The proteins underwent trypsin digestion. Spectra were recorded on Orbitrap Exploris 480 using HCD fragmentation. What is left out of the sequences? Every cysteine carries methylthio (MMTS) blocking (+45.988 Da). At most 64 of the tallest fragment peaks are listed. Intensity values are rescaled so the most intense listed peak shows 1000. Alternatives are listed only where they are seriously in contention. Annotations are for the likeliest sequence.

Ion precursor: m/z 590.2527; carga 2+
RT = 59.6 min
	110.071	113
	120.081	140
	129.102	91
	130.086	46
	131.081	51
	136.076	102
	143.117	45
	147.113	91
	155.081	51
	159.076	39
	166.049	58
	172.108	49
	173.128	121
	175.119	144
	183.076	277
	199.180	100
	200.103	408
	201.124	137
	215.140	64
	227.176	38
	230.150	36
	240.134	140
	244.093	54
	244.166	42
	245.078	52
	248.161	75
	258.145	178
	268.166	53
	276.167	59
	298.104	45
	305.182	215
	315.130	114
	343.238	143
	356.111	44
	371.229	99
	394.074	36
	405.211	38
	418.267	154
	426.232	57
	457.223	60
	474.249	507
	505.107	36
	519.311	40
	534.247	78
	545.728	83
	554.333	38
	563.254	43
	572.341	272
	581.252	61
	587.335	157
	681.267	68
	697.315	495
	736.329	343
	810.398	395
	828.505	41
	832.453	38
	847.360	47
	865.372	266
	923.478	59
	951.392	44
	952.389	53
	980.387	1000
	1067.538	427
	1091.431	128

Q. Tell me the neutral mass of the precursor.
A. 1178.491 Da, where the mass equals 2 times (m/z − 1.00728).

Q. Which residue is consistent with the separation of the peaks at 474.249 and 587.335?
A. The match is leucine or isoleucine (L/I): gap 113.086, residue mass 113.084.

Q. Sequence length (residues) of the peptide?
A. 10 amino acid residues.

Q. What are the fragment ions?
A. y4 = 474.25, b2 = 200.10, y6 = 736.33, b2-NH3 = 183.08, y7 = 865.37, y5 = 587.34, y1 = 175.12, y9-NH3 = 1091.43, b3 = 315.13, y9-H2O 2+ = 545.73, y4-NH3 = 457.22, int QD = 244.09, int DE = 245.08, a2 = 172.11, y7-H2O = 847.36, b3-NH3 = 298.10, int DEC = 394.07

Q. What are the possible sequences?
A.
1. AQDECLPAMR 0.99
Likely also present: ISGLIYEETR [z=2] - b2 = 201.12, b3 = 258.15, y2 = 276.17, b4 = 371.23, y3 = 405.21, y4 = 534.25, y5 = 697.32, y6 = 810.40, y7 = 923.48, y9 = 1067.54